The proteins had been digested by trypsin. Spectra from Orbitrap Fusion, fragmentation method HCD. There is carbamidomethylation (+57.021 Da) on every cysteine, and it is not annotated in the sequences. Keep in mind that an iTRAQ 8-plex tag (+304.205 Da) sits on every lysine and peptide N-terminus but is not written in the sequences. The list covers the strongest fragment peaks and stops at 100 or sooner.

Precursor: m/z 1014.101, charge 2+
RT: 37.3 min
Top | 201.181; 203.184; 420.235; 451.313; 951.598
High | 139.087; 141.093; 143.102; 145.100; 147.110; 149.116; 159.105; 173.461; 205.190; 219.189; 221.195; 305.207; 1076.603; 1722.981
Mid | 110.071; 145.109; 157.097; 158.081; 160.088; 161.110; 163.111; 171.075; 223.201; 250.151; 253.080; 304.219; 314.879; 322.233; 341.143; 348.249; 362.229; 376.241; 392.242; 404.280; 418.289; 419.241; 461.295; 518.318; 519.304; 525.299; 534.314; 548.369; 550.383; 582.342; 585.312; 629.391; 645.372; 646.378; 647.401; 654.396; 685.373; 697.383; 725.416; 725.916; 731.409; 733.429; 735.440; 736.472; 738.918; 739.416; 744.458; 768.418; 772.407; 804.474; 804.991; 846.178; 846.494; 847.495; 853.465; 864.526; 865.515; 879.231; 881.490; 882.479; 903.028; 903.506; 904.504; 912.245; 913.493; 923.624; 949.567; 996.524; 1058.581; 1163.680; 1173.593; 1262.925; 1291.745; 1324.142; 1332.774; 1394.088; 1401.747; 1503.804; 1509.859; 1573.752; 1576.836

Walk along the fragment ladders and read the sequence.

The neutral mass calculated from the precursor m/z 1014.101 and charge 2+ is 2026.187 Da.

y ions, from the C-terminus, starting at water plus a proton (19.018):
y1 451.313: +432.295 = K(+304.21)
y2 550.383: +99.070 = V
y3 736.472: +186.089 = W
y4 864.526: +128.054 = Q
y6 1076.603: +212.077 = a gap that may be D + P (this step gives no order)
How far from the last y ion to MH+? 950.59 = residues not identified by this step

Start at 1.007 (a proton) and follow the b series from the N-terminus:
b1 420.235: +419.228 = D with the terminal +304.21
b2 519.304: +99.069 = V
b3 951.598: +432.294 = K(+304.21)
b5 1163.680: +212.082 = a gap that may be D + P (this step gives no order)
b6 1291.745: +128.065 = Q
Last b ion to whole peptide (MH+, less water): 717.44 = residues not identified by this step

Together the steps give DVK{212.082}QWVK, with each open stretch written as its mass.

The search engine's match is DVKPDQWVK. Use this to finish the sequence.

PD accounts for the 212.082 gap (calc. 212.080).
Peptide mass: 2026.198 Da (calculated).

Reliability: high
Ion assignments:
  451.313 y1+
  420.235 b1+
  951.598 b3+
  1076.603 y6+
  1163.680 b5+
  519.304 b2+
  582.342 b5++
  739.416 b7++
  550.383 y2+
  864.526 y4+
  646.378 b6++
  847.495 y4-NH3+
  923.624 a3+
  736.472 y3+
  1291.745 b6+
  392.242 a1+
  341.143 int PDQ
  804.474 y8++
  1058.581 y6-H2O+